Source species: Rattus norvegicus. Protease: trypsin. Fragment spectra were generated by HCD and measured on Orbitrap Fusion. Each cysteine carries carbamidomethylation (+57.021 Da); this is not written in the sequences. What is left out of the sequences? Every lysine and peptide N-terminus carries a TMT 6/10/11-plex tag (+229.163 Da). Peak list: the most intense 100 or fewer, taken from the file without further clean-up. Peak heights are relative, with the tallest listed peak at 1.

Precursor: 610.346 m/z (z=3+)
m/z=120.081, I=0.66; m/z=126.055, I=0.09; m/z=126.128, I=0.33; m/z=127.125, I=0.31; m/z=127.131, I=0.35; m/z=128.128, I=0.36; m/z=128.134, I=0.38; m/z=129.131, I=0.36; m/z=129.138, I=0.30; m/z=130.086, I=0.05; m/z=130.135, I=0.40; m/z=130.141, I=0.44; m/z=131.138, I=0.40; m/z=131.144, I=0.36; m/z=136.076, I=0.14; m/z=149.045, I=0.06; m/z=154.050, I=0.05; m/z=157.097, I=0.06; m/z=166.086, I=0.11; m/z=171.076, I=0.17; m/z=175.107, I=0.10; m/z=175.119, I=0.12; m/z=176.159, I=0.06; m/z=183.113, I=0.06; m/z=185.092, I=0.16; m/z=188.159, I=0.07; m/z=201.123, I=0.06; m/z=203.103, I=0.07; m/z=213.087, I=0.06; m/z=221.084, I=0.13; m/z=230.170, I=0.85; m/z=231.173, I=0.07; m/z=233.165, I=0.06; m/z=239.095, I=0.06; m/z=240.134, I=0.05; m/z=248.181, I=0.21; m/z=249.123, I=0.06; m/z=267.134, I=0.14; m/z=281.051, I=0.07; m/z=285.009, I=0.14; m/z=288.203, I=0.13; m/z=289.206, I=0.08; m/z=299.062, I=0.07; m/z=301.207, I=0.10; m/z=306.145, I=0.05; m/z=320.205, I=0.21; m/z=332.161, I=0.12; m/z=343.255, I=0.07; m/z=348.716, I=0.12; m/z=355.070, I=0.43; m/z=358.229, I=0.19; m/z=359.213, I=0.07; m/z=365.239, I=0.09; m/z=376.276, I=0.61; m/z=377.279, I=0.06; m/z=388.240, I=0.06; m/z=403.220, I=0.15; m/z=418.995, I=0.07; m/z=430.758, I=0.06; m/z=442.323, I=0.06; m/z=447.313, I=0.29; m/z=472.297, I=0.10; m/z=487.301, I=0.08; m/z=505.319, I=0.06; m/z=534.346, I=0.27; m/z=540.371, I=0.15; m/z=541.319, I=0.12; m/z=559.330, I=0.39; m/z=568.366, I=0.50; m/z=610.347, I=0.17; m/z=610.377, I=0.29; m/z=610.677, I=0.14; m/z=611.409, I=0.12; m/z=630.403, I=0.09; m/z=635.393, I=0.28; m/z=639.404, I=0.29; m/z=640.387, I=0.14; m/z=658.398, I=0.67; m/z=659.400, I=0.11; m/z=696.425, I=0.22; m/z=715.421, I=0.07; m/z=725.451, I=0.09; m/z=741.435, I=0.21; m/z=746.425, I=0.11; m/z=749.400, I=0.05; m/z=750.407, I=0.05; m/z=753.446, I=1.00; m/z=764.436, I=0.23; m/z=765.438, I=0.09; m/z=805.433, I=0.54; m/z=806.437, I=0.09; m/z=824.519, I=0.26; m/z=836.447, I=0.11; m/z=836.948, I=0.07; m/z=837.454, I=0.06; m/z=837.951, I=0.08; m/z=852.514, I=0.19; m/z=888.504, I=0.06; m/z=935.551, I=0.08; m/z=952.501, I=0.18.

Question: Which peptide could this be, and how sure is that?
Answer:
  ELSVM[+15.9949]FIETSAK [0.90]

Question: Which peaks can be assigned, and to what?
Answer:
y1	376.276
y2	447.313
y3	534.346
y4	635.393
y5	764.436
b1	359.213
b2	472.297
b3	559.330
b4	658.398
b5	805.433
b6	952.501
y5-H2O	746.425
b3-H2O	541.319
b4-H2O	640.387
b5-CH4SO	741.435
b6-CH4SO	888.504
a4	630.403
parent^3	610.347
immonium F	120.081
tag ion	230.170
reporter	126.128
reporter	127.125
reporter	127.131
reporter	128.128
reporter	128.134
reporter	129.131
reporter	129.138
reporter	130.135
reporter	130.141
reporter	131.138
reporter	131.144
tag ion iso1	231.173
y1 iso1	377.279
parent^3 iso1	610.677
b4 iso1	659.400
y5 iso1	765.438
b5 iso1	806.437